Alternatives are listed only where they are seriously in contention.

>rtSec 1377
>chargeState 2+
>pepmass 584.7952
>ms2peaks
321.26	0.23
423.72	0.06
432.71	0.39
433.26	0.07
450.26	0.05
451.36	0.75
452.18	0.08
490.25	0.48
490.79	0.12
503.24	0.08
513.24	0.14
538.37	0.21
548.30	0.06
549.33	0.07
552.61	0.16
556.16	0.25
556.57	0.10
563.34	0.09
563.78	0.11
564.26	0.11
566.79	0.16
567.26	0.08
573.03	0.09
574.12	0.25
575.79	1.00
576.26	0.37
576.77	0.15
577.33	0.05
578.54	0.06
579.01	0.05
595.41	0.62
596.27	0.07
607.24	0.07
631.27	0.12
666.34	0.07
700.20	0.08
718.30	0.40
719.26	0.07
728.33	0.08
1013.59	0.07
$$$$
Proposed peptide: [Acetyl]-M[Oxidation]DPTAGSK[TMTpro] (99%)
Modifications: acetylation on the N-terminus, oxidation on M1 and a TMTpro tag on K8
Elemental formula: C42[13C]7H82N10[15N]2O18S
Monoisotopic mass: 1167.5766 Da
Intensity explained: 65%
Bonds covered: 6 of 7
Protein match: Serine/threonine-protein kinase greatwall (MASTL, Q96GX5)
Location: 1-8
Protein's organism: Homo sapiens
Measured neutral mass: 1167.576 Da
Residues whose order the peaks leave open: P3-T4
Ion assignments:
ion	m/z
y6^2+	432.71
y1	451.36
y1 isotope	452.18
y7^2+	490.25
b4	503.24
y2	538.37
b5-H2O	556.16
b5	574.12
precursor-H2O^2+	575.79
y3	595.41
y3 isotope	596.27
b6	631.27
y4	666.34
b7-H2O	700.20
b7	718.30
b7 isotope	719.26

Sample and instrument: The sample originates from Homo sapiens. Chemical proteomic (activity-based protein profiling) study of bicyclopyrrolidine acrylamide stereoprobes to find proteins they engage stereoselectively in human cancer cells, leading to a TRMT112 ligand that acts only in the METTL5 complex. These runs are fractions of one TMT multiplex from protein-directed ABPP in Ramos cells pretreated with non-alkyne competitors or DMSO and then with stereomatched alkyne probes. Conditions of this sample: strain: Ramos; material: cells; extract: streptavidin enrichment of probe-labelled proteins (protein-directed ABPP); method: TMT multiplex, MS3, Orbitrap; multiplexed conditions: DMSO or competitors FWG-1A, FWG-1B, FWG-2A, FWG-2B (50 µM, 3 h) followed by alkyne probes FWG-3A, FWG-3B, FWG-4A, FWG-4B (10 µM, 1 h); fraction: 03. Cleaved with trypsin. Note that fragmentation was by CID. Fragment m/z values are accurate only to about 0.5.